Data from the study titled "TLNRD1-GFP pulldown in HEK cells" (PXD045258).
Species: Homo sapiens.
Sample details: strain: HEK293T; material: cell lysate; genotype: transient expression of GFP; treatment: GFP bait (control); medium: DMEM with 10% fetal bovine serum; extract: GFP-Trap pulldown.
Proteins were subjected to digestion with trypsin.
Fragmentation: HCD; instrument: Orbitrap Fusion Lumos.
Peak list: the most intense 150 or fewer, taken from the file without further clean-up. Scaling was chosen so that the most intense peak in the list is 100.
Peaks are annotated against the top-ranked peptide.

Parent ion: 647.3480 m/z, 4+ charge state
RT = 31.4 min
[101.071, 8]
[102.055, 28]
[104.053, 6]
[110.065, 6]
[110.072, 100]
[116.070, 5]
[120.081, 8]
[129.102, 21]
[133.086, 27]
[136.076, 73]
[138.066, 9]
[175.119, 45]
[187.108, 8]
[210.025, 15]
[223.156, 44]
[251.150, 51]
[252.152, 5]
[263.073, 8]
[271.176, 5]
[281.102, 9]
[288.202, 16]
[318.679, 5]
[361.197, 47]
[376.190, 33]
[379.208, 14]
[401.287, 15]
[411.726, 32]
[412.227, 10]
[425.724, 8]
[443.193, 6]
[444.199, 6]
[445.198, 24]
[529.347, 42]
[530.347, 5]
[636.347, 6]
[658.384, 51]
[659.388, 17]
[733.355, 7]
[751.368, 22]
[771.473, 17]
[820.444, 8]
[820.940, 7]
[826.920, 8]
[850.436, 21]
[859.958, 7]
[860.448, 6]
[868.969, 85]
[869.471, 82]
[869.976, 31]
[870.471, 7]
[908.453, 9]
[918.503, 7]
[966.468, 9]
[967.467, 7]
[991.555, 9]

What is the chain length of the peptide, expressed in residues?
It has 21 residues.

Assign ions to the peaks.
y1+ +R 175.119
y2+ +L 288.202
y3+ +L 401.287
y4+ +Q 529.347
y5+ +E 658.384
y6+ +L 771.473
y8+ +GY 991.555
y13++ 820.444
y14++ +P 868.969
y15++ +V 918.503
b2+ +HI 251.150
b3+ +Q 379.208
b5+ +KE 636.347
b5++ 318.679
b6+ +D 751.368
b6++ 376.190
b7+ +V 850.436
b7++ 425.724
b14++ 826.920
b15++ +Y 908.453
y2-NH3+ 271.176
y14-H2O++ 859.958
b3-H2O+ 361.197
b6-H2O+ 733.355
a2+ 223.156
imm(Q) 101.071
imm(E) 102.055
imm(H) 110.072
imm(Y) 136.076
b2+ M+1 252.152
y4+ M+1 530.347
y5+ M+1 659.388
y13++ M+1 820.940
y14++ M+1 869.471
y14++ M+2 869.976
y14++ M+3 870.471

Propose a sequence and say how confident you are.
HIQKEDVPSERYLGYLEQLLR
Confidence: 0.99

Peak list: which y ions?
y1, y2, y3, y4, y5, y6, y8, y13, y14 and y15.

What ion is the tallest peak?
The ion imm(H) accounts for m/z 110.072: the immonium ion of histidine.